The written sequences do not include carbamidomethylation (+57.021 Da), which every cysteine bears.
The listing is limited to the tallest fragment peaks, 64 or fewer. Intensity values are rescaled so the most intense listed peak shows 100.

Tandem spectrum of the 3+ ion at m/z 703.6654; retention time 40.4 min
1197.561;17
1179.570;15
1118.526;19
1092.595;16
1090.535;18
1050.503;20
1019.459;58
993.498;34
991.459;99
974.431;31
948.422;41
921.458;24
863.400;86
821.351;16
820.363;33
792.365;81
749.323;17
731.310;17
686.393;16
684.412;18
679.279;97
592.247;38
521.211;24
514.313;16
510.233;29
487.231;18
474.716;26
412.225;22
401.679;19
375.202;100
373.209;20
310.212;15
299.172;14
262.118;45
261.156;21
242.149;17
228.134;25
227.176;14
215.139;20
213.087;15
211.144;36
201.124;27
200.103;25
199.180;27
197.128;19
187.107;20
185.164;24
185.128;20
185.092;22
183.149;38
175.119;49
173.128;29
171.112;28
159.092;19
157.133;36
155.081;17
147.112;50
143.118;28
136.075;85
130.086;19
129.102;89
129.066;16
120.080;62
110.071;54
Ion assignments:
* 991.459 = y9+
* 679.279 = y6+
* 863.400 = y8+
* 792.365 = y7+
* 120.080 = immonium F
* 1019.459 = b10+
* 175.119 = y1+
* 948.422 = b9+
* 183.149 = a2+
* 592.247 = y5+
* 211.144 = b2+
* 157.133 = int(AL-CO)
* 820.363 = b8+
* 974.431 = y9-NH3+
* 173.128 = int(LS-CO)
* 143.118 = int(AV-CO)
* 171.112 = int(AV)
* 201.124 = int(LS)
* 228.134 = int(VQ)
* 200.103 = int(AQ)
* 521.211 = y4+
* 185.092 = int(PS)
* 185.128 = int(AL)
* 1118.526 = b11+
* 1090.535 = y10+
* 487.231 = y9-H2O++
* 749.323 = b7+
* 731.310 = b7-H2O+
* 299.172 = int(QAV)
Best hit: LPSCGFSAQAVQALSACGER [almost certain, 98%]
Mods: only the fixed ones | Chemical formula: C87H141N27O30S2 | Theoretical neutral mass: 2107.9779 Da | Precursor error: -1.7 ppm | Matched intensity: 53% | Bond coverage: 12 of 19

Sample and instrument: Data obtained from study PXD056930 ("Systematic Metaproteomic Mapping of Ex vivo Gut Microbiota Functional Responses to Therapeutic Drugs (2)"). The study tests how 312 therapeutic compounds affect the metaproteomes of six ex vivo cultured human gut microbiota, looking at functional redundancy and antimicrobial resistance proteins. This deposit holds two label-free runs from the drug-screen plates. Sample conditions: organism: human gut metagenome; material: feces (ex vivo cultured gut microbiota). The proteins were cleaved with trypsin. The measurements used Orbitrap Exploris 480 as the mass spectrometer and HCD for fragmentation.